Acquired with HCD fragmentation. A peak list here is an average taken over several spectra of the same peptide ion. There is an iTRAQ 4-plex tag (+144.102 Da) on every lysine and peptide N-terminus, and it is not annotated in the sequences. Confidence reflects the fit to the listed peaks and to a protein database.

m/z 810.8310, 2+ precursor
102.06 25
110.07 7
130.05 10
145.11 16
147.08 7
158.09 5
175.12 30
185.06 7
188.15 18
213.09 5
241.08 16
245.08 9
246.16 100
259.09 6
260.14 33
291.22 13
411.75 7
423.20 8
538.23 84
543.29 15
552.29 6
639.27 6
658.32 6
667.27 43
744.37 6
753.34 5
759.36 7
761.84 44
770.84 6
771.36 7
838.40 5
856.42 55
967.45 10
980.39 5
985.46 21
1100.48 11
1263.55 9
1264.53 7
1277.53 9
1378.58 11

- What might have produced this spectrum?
  * DYDEPTDS(ph)LDAR (confidence 99%)

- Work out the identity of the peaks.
  m/z 175.12: y1
m/z 246.16: y2
m/z 260.14: b1
m/z 423.20: b2
m/z 538.23: b3
m/z 667.27: b4
m/z 980.39: b7
m/z 158.09: y1-NH3
m/z 543.29: y5-H3PO4
m/z 658.32: y6-H3PO4
m/z 759.36: y7-H3PO4
m/z 856.42: y8-H3PO4
m/z 985.46: y9-H3PO4
m/z 1100.48: y10-H3PO4
m/z 1263.55: y11-H3PO4
m/z 1277.53: b10-H3PO4
m/z 639.27: a4
m/z 761.84: prec-H3PO4^2+
m/z 245.08: internal DE
m/z 102.06: imm. E
m/z 145.11: cleaved tag
m/z 1264.53: y11-H3PO4 isotope

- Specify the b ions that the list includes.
  b1, b2, b3, b4 and b7.

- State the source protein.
  Fibrinogen beta chain (Fgb, Q8K0E8), residues 23 to 34.

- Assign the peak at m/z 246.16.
  m/z 246.16 is assigned as y2, that is, the last 2 residues (AR), charge 1+.

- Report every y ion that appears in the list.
  y1 and y2.